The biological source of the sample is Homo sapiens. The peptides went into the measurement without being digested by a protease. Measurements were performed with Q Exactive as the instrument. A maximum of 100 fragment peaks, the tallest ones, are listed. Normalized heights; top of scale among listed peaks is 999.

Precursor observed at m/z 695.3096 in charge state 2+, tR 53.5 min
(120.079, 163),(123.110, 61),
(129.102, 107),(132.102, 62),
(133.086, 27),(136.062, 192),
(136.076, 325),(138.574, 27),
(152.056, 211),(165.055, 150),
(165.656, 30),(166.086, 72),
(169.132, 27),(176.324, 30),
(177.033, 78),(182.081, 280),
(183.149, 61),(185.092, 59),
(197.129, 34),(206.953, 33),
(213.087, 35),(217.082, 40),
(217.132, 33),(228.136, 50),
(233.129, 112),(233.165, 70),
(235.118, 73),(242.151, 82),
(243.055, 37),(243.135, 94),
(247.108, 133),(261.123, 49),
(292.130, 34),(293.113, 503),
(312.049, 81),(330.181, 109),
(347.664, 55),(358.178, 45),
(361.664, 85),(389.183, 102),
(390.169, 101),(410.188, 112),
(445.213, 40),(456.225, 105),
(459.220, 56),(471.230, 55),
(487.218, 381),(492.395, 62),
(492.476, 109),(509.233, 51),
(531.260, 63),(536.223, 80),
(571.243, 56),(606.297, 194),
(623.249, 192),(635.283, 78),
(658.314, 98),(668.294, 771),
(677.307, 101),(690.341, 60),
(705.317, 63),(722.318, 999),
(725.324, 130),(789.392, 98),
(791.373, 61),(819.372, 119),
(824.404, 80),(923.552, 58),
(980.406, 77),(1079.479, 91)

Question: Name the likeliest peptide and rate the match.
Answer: SPYQM(+15.99)VPPYEY (prob. 99%)

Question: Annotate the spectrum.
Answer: 136.076 (Y immonium); 169.132 (internal-VP-CO); 182.081 (y(1)); 185.092 (b(2)); 197.129 (internal-VP); 233.129 (internal-PY-CO); 261.123 (internal-PY); 292.130 (internal-YQ); 293.113 (y(2)-H2O); 358.178 (internal-PPY); 389.183 (internal-PYQ); 390.169 (internal-PYE); 487.218 (internal-PPYE); 571.243 (y(4)); 623.249 (b(5)); 635.283 (internal-PYQM(+15.99)V); 668.294 (y(5)); 722.318 (b(6)); 791.373 (a(7)); 819.372 (b(7)); 1079.479 (b(9))